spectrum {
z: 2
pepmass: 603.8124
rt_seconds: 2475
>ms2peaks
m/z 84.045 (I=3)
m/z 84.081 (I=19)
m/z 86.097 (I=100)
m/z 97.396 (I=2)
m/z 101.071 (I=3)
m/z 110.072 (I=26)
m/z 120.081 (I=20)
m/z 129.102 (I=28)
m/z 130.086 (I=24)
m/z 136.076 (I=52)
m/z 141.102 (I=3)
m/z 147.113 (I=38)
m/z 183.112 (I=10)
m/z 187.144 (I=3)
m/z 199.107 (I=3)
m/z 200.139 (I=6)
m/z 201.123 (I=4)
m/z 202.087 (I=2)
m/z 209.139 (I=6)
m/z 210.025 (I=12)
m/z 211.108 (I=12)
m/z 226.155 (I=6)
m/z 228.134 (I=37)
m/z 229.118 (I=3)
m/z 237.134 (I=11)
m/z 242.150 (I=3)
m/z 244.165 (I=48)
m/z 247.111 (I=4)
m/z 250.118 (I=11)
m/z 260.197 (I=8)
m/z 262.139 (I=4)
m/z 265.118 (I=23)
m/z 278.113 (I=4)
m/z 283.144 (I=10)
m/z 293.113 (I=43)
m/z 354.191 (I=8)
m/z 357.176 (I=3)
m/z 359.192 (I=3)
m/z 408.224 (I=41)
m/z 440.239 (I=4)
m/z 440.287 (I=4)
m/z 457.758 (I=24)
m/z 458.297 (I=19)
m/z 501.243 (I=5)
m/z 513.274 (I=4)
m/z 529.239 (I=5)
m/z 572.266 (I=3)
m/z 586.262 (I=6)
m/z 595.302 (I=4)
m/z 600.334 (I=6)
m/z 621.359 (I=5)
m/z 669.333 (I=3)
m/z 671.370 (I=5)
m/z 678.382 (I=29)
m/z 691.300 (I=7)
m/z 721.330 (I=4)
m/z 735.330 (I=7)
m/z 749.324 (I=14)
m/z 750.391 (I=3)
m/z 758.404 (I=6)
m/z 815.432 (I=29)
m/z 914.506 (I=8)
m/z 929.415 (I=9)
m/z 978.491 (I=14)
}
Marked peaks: {"147.113": "y1+ +K", "260.197": "y2+ +I", "458.297": "y4+ +PT", "621.359": "y5+ +Y", "678.382": "y6+ +G", "815.432": "y7+ +H", "408.224": "y7++", "914.506": "y8+ +V", "457.758": "y8++", "293.113": "b2+ +YE", "529.239": "b4+ +VH", "586.262": "b5+ +G", "749.324": "b6+ +Y", "129.102": "y1-H2O+", "130.086": "y1-NH3+", "440.287": "y4-H2O+", "513.274": "y9-H2O++", "929.415": "b8-H2O+", "265.118": "a2+", "501.243": "a4+", "721.330": "a6+", "595.302": "parent-NH3++", "199.107": "internal PT", "201.123": "internal EV-CO", "209.139": "internal VH-CO", "211.108": "internal EV-H2O", "229.118": "internal EV", "237.134": "internal VH", "84.045": "Imm-E-H2O", "84.081": "Imm-K-NH3", "86.097": "Imm-L/I", "110.072": "Imm-H", "136.076": "Imm-Y"}
Matches:
1) YEVHGYPTIK | 0.99
Mods: none
Formula: C57H83N13O16
Calculated monoisotopic mass: 1205.6081 Da
Error: +1.8 ppm
Explained intensity: 70%
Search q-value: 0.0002
Source protein: Protein disulfide-isomerase (PLOB_00012322, A0ABN8QYD3)
Location: 98-107
Protein's organism: Porites lobata
Measured neutral mass: 1205.610 Da
Order not fixed by the main ion series: Y1-E2, P7-T8

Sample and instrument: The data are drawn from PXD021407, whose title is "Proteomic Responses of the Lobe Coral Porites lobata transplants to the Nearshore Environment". Source organism: Porites lobata. Experimental condition: material: coral fragment; extract: host S9 post-mitochondrial protein fraction, tryptic digest. Proteins were cut into peptides with trypsin. MS instrument: Q Exactive | fragmentation: HCD.